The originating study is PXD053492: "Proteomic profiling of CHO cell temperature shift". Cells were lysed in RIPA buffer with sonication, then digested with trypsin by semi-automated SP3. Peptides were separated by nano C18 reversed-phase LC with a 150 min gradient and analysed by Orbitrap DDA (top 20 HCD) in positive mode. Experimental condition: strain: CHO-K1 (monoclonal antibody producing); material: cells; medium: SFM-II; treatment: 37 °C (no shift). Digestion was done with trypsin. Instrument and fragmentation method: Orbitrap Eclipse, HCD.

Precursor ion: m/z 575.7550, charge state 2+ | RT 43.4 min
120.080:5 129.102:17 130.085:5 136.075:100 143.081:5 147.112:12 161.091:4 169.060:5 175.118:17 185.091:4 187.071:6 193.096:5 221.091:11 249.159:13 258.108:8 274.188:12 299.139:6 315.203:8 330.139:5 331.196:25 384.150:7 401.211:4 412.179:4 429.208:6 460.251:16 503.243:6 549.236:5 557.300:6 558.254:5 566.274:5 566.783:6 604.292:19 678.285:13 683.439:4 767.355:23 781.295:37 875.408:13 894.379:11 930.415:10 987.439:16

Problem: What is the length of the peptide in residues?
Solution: 10 residues long.

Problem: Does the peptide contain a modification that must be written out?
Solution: No, nothing to report.

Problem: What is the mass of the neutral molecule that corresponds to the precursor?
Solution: In daltons, 1149.495, from (m/z − 1.00728) × 2.

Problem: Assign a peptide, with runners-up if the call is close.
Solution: YGYYTGDPSK
Confidence: confident

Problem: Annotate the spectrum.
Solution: 147.112 -> y1, 331.196 -> y3, 503.243 -> y5, 604.292 -> y6, 767.355 -> y7, 930.415 -> y8, 987.439 -> y9, 221.091 -> b2, 384.150 -> b3, 129.102 -> y1-H2O, 130.085 -> y1-NH3, 193.096 -> a2, 185.091 -> internal PS, 136.075 -> imm. Y

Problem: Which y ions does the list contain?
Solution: y1, y3, y5, y6, y7, y8 and y9.

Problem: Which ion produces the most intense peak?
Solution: m/z 136.075 is due to imm. Y, that is, the immonium ion of tyrosine.

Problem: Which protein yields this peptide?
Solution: Glutathione S-transferase 3, mitochondrial (Mgst3, G3HPP3), residues 102 to 111.